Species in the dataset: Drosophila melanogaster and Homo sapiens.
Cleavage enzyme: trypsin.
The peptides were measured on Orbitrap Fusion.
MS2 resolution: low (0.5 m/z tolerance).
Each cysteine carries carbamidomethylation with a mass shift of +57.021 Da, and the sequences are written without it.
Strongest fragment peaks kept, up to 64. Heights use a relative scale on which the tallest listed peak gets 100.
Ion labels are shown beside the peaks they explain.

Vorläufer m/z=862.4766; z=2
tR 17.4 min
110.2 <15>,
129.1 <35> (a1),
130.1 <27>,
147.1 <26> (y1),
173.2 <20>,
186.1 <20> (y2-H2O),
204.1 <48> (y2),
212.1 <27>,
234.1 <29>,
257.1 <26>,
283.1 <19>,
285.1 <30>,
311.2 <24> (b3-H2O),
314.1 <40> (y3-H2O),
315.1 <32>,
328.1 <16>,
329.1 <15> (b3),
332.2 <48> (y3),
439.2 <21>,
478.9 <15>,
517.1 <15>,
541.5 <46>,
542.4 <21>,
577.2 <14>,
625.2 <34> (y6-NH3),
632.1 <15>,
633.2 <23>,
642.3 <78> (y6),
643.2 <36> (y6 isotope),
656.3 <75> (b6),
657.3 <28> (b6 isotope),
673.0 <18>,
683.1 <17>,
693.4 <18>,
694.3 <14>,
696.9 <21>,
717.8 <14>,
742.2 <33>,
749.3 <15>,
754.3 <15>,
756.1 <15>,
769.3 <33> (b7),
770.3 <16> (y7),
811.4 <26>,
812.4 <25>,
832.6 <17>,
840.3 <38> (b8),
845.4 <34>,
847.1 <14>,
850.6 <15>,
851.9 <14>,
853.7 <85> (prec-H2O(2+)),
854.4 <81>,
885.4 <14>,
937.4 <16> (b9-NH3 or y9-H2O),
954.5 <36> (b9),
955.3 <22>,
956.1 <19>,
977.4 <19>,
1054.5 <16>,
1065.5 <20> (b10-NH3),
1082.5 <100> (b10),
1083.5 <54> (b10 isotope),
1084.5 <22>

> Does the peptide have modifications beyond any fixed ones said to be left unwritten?
No modifications to list.

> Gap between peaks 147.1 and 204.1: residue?
The distance between the peaks is 57.0, which fits the residue mass of glycine (G), 57.0.

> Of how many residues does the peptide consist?
A total of 16 residues.

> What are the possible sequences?
RATVIDLANQPNVQGK
Confidence: 99%

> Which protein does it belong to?
Sin3A-associated protein 130, isoform C (Sap130, Q8IQI0, Drosophila melanogaster), residues 1178 to 1193; it is shared, with other genes numbering 2.

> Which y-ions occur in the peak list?
y1, y2, y3, y6 and y7.